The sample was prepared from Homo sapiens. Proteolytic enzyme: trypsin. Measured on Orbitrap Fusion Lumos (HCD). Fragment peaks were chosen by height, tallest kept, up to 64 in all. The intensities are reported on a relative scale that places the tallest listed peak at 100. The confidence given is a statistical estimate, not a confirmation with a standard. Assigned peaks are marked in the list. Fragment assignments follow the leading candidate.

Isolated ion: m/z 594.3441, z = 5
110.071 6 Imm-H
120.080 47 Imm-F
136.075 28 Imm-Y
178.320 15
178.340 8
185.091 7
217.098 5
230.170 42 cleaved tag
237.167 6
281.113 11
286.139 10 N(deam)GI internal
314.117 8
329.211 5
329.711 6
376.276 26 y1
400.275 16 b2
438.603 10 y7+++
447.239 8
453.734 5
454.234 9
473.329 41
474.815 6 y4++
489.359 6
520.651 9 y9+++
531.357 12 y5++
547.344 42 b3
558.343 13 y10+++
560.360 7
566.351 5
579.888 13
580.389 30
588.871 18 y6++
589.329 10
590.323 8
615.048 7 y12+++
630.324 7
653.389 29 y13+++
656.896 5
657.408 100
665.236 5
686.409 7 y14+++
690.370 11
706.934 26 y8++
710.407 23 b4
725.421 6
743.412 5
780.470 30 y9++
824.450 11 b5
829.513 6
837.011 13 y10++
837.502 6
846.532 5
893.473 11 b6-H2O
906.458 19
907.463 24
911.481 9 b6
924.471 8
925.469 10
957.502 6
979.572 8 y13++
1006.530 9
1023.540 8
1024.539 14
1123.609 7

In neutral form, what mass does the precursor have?
2966.684 Da = 5 × (m/z − 1.00728).

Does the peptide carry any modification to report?
Yes - a TMT 6/10/11-plex tag on the N-terminus, deamidation on N8, a TMT 6/10/11-plex tag on K19 and a TMT 6/10/11-plex tag on K20.

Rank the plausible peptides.
(tmt)-AVFYNSVN(deam)GIIFVHDLTNK(tmt)K(tmt)
P(correct): 0.95
Other possibilities: n/a

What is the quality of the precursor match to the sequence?
m/z (calc) = 594.3440; error = +0.1 ppm.

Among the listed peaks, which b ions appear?
b2, b3, b4, b5 and b6.

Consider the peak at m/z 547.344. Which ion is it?
m/z 547.344 corresponds to b3, i.e. the first 3 residues (AVF), charge 1+.